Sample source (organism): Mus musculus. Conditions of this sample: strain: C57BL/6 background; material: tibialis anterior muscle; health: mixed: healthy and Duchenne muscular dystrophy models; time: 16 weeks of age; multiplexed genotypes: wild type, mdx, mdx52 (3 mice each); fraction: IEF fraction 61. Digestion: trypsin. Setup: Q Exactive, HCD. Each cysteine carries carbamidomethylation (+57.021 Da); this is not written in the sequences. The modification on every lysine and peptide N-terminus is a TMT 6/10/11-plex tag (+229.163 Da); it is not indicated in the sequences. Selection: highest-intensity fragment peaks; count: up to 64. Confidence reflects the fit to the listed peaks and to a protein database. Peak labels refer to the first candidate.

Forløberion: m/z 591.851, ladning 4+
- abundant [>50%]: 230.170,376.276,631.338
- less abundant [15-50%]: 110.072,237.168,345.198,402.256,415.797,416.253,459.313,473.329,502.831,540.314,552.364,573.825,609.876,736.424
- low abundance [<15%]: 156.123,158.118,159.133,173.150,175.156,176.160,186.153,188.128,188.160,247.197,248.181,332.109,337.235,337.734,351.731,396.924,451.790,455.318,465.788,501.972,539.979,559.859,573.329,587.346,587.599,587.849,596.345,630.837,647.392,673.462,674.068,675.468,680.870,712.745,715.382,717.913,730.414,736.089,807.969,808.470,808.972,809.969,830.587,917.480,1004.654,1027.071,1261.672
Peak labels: 230.17 is tag ion, 631.34 is b(7)++, 376.28 is y(1), 416.25 is b(3)++, 552.36 is y(6)++, 573.83 is b(6)++, 415.80 is y(3)++, 345.20 is b(1), 502.83 is y(5)++, 459.31 is y(4)++, 609.88 is y(7)++, 465.79 is b(4)++, 674.07 is y(12)+++, 351.73 is b(2)++, 830.59 is y(3), 1261.67 is b(7), 717.91 is y(9)++, 715.38 is b(9)-H2O++, 680.87 is b(8)++, 587.85 is parent-NH3++++ 13C, 587.35 is parent-H2O++++, 1004.65 is y(5), 587.60 is parent-NH3++++, 332.11 is internal-TDD, 455.32 is internal-PK
Top candidate: DKEVTDDVSSPKK
P(correct): 0.85
Next best: DKEVTDDVSSKPK, 0.15
Modifications: only the fixed ones | Chemical formula: C92[13C]16H182N20[15N]4O33 | Intensity explained: 58% | Backbone bonds with an ion: 10 of 12 | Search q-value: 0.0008 | From protein: Triadin (Trdn, E9Q9K5) | Residues: 633-645 | Observed mass: 2363.375 Da